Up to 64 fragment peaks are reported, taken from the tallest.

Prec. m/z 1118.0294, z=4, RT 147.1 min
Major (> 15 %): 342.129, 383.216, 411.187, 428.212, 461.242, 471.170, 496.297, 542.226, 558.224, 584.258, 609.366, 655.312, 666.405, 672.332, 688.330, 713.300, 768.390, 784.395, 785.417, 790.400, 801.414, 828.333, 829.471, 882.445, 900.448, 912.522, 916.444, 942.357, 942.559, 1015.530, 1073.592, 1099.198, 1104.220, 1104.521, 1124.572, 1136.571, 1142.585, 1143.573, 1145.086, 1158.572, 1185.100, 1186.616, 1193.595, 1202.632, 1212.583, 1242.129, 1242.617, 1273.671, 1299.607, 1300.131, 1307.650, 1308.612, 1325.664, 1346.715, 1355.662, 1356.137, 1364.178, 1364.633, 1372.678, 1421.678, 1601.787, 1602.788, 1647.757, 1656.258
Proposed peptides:
- QALDMILDLEP(ox)DEELEDN(deam)PNQSDLIEQAAEMLYGLIHAR [fair]
- QALDM(ox)ILDLEPDEELEDN(deam)PNQSDLIEQAAEMLYGLIHAR [speculative]
Precursor neutral mass: 4468.088 Da
Ion assignments for the leading candidate: y3 at 383.22, y4 at 496.30, y6 at 666.41, y7 at 829.47, y8 at 942.56, y9 at 1073.59, y10 at 1202.63, y11 at 1273.67, y14 at 1601.79, y14^2 at 801.41, y18^2 at 1015.53, y20^2 at 1136.57, y21^2 at 1185.10, y21^3 at 790.40, y22^2 at 1242.62, y23^2 at 1300.13, y24^2 at 1364.63, b4 at 428.21, b6 at 672.33, b7 at 785.42, b8 at 900.45, b10 at 1142.59, y24-18^2 at 1355.66, y24-17^2 at 1356.14, b4-17 at 411.19, b5-17 at 542.23, b6-17 at 655.31, b7-17 at 768.39, b8-18 at 882.45, b10-18 at 1124.57, y14 13C at 1602.79

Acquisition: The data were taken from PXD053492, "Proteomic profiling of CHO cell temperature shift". Sample from Cricetulus griseus. The sample: strain: CHO-K1 (monoclonal antibody producing); material: cells; medium: SFM-II; treatment: temperature shift to 31 °C. Enzyme used for proteolysis: trypsin. MS/MS on Orbitrap Eclipse, fragmentation by HCD.